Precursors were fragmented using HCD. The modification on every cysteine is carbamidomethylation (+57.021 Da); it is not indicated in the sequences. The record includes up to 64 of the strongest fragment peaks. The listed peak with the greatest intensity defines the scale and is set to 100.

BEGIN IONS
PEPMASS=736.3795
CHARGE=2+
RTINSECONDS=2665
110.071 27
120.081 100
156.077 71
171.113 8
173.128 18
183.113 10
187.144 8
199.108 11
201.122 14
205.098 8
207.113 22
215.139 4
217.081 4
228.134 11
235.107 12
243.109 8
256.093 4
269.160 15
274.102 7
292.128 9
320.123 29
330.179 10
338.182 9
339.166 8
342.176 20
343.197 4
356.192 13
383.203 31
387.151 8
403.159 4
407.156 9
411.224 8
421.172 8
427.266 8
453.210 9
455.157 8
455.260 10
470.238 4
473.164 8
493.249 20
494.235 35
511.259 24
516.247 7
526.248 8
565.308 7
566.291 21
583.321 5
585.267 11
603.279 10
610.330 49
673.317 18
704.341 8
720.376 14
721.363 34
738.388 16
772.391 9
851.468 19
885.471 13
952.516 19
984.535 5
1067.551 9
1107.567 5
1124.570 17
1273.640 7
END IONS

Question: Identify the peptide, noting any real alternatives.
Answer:
#1 LSFGDTLQVQNIH: confident, 99%

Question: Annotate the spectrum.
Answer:
- H immonium, 110.071
- F immonium, 120.081
- y1, 156.077
- a2, 173.128
- b2-H2O, 183.113
- internal TL-CO, 187.144
- b2, 201.122
- internal FG, 205.098
- internal SF-CO, 207.113
- internal TL, 215.139
- internal DT, 217.081
- internal QV, 228.134
- internal SF, 235.107
- internal QN, 243.109
- internal GDT-H2O, 256.093
- y2, 269.160
- internal GDT, 274.102
- internal SFG, 292.128
- internal FGD, 320.123
- b3-H2O, 330.179
- internal VQN, 342.176
- internal TLQ, 343.197
- internal QVQ, 356.192
- y3, 383.203
- internal SFGD, 407.156
- internal FGDT, 421.172
- internal VQNI, 455.260
- internal QVQN, 470.238
- y4-H2O, 493.249
- y4-NH3, 494.235
- y4, 511.259
- b6-H2O, 603.279
- y5, 610.330
- y6-NH3, 721.363
- y6, 738.388
- y7, 851.468
- y8, 952.516
- y9, 1067.551
- y10, 1124.570

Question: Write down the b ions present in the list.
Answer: b2.